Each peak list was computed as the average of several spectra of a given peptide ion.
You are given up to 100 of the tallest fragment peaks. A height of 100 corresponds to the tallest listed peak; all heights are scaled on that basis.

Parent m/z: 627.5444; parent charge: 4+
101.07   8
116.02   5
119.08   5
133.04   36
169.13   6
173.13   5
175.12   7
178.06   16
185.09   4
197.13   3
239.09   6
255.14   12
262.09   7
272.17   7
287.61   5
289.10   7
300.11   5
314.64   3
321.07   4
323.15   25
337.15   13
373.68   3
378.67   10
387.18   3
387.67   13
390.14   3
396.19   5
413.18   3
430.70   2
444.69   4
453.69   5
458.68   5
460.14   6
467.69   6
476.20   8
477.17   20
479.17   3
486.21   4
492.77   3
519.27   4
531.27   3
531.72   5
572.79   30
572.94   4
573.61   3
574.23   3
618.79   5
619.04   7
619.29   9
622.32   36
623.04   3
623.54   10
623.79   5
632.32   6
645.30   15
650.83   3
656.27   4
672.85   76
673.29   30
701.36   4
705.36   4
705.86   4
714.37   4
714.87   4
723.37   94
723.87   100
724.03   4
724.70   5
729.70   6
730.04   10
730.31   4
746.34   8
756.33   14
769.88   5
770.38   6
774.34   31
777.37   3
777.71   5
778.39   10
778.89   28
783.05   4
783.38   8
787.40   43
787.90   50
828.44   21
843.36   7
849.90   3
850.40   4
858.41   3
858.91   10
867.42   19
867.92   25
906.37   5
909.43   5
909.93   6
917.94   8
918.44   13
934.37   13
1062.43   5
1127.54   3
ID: C(cam)C(cam)RPVTC(cam)QTTVC(cam)RPVTC(cam)VPR
Est. probability: 0.99
Share of listed intensity explained: 81%; Bond coverage: 17 of 19; Residues whose order the peaks leave open: P14-V15, C17-V18
Peak identities: 175.12 [y1 +R] | 272.17 [y2 +P] | 531.27 [y4 +C(cam)V] | 632.32 [y5 +T] | 828.44 [y7 +PV] | 492.77 [y8^2+ +R] | 572.79 [y9^2+ +C(cam)] | 622.32 [y10^2+ +V] | 672.85 [y11^2+ +T] | 723.37 [y12^2+ +T] | 787.40 [y13^2+ +Q] | 867.42 [y14^2+ +C(cam)] | 917.94 [y15^2+ +T] | 729.70 [y18^3+ +RPV] | 783.05 [y19^3+ +C(cam)] | 321.07 [b2 +C(cam)C(cam)] | 477.17 [b3 +R] | 239.09 [b3^2+] | 287.61 [b4^2+ +P] | 673.29 [b5 +V] | 337.15 [b5^2+] | 774.34 [b6 +T] | 387.67 [b6^2+] | 934.37 [b7 +C(cam)] | 467.69 [b7^2+] | 1062.43 [b8 +Q] | 531.72 [b8^2+] | 255.14 [y2-NH3] | 1127.54 [y9-NH3] | 778.39 [y13-H2O^2+] | 778.89 [y13-NH3^2+] | 858.41 [y14-H2O^2+] | 858.91 [y14-NH3^2+] | 909.43 [y15-NH3^2+] | 460.14 [b3-NH3] | 656.27 [b5-NH3] | 756.33 [b6-H2O] | 378.67 [b6-H2O^2+] | 458.68 [b7-H2O^2+] | 133.04 [a1] | 645.30 [a5] | 746.34 [a6] | 906.37 [a7] | 623.04 [p-H2O^4+] | 169.13 [internal PV-CO] | 197.13 [internal PV] | 262.09 [internal TC(cam)] | 289.10 [internal C(cam)Q] | 390.14 [internal TC(cam)Q] | 101.07 [immonium Q] | 723.87 [y12^2+ isotope] | 730.04 [y18^3+ isotope] | 783.38 [y19^3+ isotope] | 787.90 [y13^2+ isotope] | 867.92 [y14^2+ isotope] | 909.93 [y15-NH3^2+ isotope] | 918.44 [y15^2+ isotope]

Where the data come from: Sample from Homo sapiens. For these spectra the fragmentation method was HCD.